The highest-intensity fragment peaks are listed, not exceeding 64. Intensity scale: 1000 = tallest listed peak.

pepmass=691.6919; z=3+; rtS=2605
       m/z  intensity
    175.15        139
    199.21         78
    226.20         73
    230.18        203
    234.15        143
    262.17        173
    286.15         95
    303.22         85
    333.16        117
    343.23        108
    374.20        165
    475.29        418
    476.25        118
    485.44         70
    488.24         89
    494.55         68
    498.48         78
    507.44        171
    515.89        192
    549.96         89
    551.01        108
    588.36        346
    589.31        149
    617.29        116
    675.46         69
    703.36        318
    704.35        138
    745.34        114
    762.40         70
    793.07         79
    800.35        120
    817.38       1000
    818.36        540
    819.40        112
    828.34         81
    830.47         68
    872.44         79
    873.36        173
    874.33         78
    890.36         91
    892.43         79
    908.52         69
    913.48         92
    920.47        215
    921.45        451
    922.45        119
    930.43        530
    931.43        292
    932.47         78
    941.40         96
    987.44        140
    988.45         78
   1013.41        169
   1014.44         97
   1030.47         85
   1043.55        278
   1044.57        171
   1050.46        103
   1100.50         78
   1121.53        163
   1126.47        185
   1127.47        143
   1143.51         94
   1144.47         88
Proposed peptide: TKEEEQQR(cit)LINDLTAQR (90%)
Modified residues: citrullination on R8
Formula: C85H145N27O33
Error: +2.0 ppm
Bonds covered: 14 of 16
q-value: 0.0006
Observed mass: 2072.054 Da
Ion assignments: {"175.15": "y1", "303.22": "y2", "374.20": "y3", "475.29": "y4", "588.36": "y5", "703.36": "y6", "817.38": "y7", "930.43": "y8", "1043.55": "y9", "230.18": "b2", "488.24": "b4", "617.29": "b5", "745.34": "b6", "873.36": "b7", "1030.47": "b8", "515.89": "b8++", "1143.51": "b9", "286.15": "y2-NH3", "800.35": "y7-NH3 or b13++", "913.48": "y8-NH3 or y15-H2O++", "476.25": "y4 13C", "704.35": "y6 13C", "818.36": "y7 13C", "874.33": "b7 13C", "931.43": "y8 13C", "1044.57": "y9 13C"}

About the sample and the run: The sample derives from Homo sapiens. Conditions of this sample: material: skeletal muscle biopsy; clinical group: healthy (no neuromuscular disorder); extract: whole tissue protein lysate, tryptic digest. Digest: trypsin. Run on Orbitrap Fusion Lumos, fragmented with HCD. Low-resolution MS/MS; allow 0.5 m/z on fragment masses.